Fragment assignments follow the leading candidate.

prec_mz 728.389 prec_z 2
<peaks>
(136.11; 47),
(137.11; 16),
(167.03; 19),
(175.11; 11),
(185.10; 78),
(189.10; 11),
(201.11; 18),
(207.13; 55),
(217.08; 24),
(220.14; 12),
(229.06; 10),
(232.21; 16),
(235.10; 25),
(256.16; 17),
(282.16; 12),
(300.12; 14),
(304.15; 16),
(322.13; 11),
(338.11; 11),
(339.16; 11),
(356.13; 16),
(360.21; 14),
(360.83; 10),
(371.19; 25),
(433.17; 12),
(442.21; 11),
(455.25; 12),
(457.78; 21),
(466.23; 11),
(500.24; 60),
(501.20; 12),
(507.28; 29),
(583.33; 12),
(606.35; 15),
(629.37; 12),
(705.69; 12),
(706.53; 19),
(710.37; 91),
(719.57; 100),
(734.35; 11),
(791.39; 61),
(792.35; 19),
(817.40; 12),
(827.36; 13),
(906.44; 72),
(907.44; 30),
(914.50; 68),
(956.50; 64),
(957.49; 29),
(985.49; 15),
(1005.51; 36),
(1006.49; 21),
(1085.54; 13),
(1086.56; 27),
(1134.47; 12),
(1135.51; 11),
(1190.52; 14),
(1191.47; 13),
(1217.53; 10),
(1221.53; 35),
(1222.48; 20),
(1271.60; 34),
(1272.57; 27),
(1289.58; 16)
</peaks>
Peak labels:
185.10 → y1+
300.12 → y2+
371.19 → y3+
500.24 → y4+
827.36 → y7+
1190.52 → y10+
1289.58 → y11+
629.37 → b5+
956.50 → b8+
1085.54 → b9+
1271.60 → b11+
167.03 → y1-H2O+
282.16 → y2-H2O+
710.37 → b6-H2O+
339.16 → a3+
719.57 → precursor-H2O++
136.11 → Imm-Y
501.20 → y4+ isotope
957.49 → b8+ isotope
Peptide: R(+10.01)VTYVVLDEADR(+10.01) (0.99)
Modifications: a heavy SILAC label on R1 and a heavy SILAC label on R12
Molecular formula: C50[13C]12H102N10[15N]8O21
Calculated mass: 1454.7632 Da
Organism: Homo sapiens

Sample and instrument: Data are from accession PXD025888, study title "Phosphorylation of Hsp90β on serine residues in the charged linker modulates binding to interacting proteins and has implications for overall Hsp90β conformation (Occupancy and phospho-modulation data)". The sample was taken from Homo sapiens. Instrument = Orbitrap Fusion. Fragment m/z values are accurate only to about 0.5.